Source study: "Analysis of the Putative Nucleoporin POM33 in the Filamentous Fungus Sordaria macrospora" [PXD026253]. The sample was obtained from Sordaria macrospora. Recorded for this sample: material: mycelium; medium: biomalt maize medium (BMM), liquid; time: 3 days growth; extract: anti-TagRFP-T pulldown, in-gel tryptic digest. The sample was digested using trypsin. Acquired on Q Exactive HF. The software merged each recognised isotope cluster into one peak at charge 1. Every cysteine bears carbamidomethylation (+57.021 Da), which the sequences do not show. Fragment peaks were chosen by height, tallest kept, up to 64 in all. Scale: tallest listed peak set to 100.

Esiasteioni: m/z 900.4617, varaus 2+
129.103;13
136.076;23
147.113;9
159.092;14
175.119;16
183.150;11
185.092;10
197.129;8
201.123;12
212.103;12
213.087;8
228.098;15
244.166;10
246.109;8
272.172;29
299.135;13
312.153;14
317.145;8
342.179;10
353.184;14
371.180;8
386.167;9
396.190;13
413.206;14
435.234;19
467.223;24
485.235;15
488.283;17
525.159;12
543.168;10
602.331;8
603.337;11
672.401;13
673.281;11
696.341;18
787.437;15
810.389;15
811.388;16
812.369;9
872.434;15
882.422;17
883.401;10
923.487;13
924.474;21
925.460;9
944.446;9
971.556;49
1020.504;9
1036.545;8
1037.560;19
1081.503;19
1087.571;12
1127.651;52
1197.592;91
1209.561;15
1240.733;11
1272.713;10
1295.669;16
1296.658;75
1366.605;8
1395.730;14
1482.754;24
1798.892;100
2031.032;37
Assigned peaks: 147.113 y1 +K; 488.283 y6; 672.401 y8 +AI; 787.437 y9 +D; 971.556 y11 +AI; 1127.651 y13 +GV; 1240.733 y14 +L; 673.281 b7; 129.103 y1-H2O; 201.123 y2-NH3; 543.168 b6-NH3; 246.109 a3
Peptide candidates:
  N[Deamidated]GTDGNLGVAIDAIGAAAAK (confidence 0.70)
  NGTDGN[Deamidated]LGVAIDAIGAAAAK (confidence 0.10)
Too few site-determining ions to place the modification firmly.
Protein match: Phospho-2-dehydro-3-deoxyheptonate aldolase (SMACR_03269, A0A8S9A1B4)
Precursor neutral mass: 1798.909 Da